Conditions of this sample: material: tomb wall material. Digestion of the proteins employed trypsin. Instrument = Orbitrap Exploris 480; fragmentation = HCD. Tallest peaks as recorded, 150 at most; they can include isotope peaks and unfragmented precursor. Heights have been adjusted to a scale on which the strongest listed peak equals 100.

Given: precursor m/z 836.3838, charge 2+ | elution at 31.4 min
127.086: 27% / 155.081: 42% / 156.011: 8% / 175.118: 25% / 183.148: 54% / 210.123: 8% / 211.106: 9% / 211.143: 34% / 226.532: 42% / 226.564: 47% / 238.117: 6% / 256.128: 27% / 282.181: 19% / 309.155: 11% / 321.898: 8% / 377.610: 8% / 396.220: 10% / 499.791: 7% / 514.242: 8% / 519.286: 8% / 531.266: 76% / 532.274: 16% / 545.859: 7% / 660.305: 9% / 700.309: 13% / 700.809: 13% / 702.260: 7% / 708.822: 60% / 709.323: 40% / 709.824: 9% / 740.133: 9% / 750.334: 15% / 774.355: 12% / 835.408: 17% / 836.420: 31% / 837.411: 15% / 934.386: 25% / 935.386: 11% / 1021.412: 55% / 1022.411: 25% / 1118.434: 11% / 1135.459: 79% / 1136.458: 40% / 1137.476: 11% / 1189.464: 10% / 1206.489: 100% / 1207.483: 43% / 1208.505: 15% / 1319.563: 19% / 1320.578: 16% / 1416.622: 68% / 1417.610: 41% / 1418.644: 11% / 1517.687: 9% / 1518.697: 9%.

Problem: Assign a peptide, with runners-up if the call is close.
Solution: GPTPLANSC[Carbamidomethyl]NEPC[Carbamidomethyl]VR
Match confidence: very strong
Competing matches: none close

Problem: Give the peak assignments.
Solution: a2 (127.086); b2 (155.081); y1 (175.118); internal PL-CO (183.148); internal PL (211.143); b3-H2O (238.117); b3 (256.128); internal PLA (282.181); internal PLAN (396.220); y4-NH3 (514.242); b6-H2O (519.286); y4 (531.266); y4 isotope (532.274); y5 (660.305); y12-NH3++ (700.309); y12-NH3++ isotope (700.809); y12++ (708.822); y12++ isotope (709.323); y12++ 2nd isotope (709.824); y13-H2O++ (750.334); y6 (774.355); y7 (934.386); y7 isotope (935.386); y8 (1021.412); y8 isotope (1022.411); y9-NH3 (1118.434); y9 (1135.459); y9 isotope (1136.458); y10-NH3 (1189.464); y10 (1206.489); y10 isotope (1207.483); y11 (1319.563); y12 (1416.622); y13 (1517.687); y13 isotope (1518.697)

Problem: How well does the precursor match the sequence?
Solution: Compared with the calculated m/z (836.3825), the error amounts to +1.5 ppm.

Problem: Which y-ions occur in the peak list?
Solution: y1, y4, y5, y6, y7, y8, y9, y10, y11, y12 and y13.

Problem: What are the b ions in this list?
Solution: b2 and b3.